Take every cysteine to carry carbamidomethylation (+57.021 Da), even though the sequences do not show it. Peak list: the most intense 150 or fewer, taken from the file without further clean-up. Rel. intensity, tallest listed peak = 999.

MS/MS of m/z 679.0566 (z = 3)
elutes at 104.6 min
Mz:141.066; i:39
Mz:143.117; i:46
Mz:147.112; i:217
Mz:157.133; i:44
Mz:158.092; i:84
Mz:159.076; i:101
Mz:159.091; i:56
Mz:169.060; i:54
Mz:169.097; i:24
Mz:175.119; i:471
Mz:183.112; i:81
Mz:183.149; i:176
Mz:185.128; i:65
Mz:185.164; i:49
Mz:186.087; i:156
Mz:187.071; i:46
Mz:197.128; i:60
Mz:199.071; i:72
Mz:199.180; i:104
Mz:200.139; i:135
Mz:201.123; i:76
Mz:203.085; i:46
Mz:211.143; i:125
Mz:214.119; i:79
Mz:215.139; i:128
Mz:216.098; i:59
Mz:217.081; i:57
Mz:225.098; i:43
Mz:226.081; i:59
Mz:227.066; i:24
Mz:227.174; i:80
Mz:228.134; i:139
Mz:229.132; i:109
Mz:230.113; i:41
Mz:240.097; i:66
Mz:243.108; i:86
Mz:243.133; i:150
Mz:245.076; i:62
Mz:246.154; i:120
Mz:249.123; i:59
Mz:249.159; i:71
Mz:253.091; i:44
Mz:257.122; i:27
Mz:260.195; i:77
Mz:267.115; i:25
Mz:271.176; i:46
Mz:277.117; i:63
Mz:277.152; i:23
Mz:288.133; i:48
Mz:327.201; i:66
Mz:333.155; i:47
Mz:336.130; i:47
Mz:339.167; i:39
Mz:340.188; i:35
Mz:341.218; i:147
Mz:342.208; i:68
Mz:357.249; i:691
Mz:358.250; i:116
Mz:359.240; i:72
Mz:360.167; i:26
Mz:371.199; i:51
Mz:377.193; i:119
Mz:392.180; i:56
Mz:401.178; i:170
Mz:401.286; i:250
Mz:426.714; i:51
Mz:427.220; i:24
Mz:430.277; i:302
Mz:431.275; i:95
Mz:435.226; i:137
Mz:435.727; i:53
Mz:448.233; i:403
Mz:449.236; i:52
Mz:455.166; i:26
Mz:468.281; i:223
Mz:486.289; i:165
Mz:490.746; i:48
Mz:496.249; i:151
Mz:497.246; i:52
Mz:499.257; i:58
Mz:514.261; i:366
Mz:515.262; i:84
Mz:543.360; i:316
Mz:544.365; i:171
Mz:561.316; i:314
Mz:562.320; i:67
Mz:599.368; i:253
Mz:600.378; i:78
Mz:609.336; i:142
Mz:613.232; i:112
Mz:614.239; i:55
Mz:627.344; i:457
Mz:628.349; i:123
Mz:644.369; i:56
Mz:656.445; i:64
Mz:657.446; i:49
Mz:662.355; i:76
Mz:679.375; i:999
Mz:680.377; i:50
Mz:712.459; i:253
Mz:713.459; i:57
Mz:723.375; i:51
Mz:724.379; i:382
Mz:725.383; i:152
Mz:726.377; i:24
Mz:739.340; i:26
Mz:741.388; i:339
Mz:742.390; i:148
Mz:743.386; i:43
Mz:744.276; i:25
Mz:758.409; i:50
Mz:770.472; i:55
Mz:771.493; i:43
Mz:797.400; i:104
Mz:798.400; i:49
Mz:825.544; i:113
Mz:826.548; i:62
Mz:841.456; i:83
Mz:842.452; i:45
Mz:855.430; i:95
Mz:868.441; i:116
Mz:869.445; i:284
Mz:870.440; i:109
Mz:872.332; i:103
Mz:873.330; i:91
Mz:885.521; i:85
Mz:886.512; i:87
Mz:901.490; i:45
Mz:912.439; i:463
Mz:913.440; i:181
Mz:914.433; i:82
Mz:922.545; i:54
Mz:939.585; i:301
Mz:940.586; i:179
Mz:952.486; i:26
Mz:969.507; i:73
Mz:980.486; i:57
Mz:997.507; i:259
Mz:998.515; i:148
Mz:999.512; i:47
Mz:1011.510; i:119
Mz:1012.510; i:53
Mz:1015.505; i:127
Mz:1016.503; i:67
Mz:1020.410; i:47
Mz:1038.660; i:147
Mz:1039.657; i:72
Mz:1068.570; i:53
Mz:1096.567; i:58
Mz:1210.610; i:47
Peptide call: ERDILNQQVNLLIEPIK
Confidence: near certain, 99%
Molecular formula: C90H155N25O28 | Calculated mass: 2034.1473 Da | Backbone bonds with an ion: 14 of 16 | Measured neutral mass: 2034.148 Da | Order taken from the database: E1-D3
Matched peaks: 147.112 y1, 183.149 int(PI-28), 199.180 int(IL-28), 200.139 int(LN-28), 211.143 int(PI), 214.119 int(VN), 215.139 int(IE-28), 227.174 int(IL), 228.134 int(LN), 243.108 int(NQ), 243.133 int(IE), 249.123 b4-17(2+), 257.122 int(QQ), 260.195 y2, 327.201 int(VNL), 340.188 int(IEP), 341.218 int(ILN), 357.249 y3, 358.250 y3 isotope, 371.199 b6(2+), 401.178 b3, 426.714 b7-17(2+), 427.220 b7-17(2+) isotope, 435.226 b7(2+), 435.727 b7(2+) isotope, 468.281 y4-18, 486.289 y4, 490.746 b8-17(2+), 496.249 b4-18, 499.257 b8(2+), 514.261 b4, 515.262 b4 isotope, 599.368 y5, 600.378 y5 isotope, 609.336 b5-18, 627.344 b5, 628.349 b5 isotope, 662.355 b11(2+), 712.459 y6, 713.459 y6 isotope, 723.375 b6-18, 741.388 b6, 742.390 b6 isotope, 825.544 y7, 826.548 y7 isotope, 841.456 a7, 842.452 a7 isotope, 869.445 b7, 922.545 y8-17, 939.585 y8, 940.586 y8 isotope, 969.507 a8, 980.486 b8-17, 997.507 b8, 998.515 b8 isotope, 999.512 b8 2nd isotope, 1038.660 y9, 1039.657 y9 isotope, 1068.570 a9, 1096.567 b9, 1210.610 b10

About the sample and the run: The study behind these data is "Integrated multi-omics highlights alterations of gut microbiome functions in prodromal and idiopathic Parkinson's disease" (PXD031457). The protease here was trypsin. Data were collected on Q Exactive HF.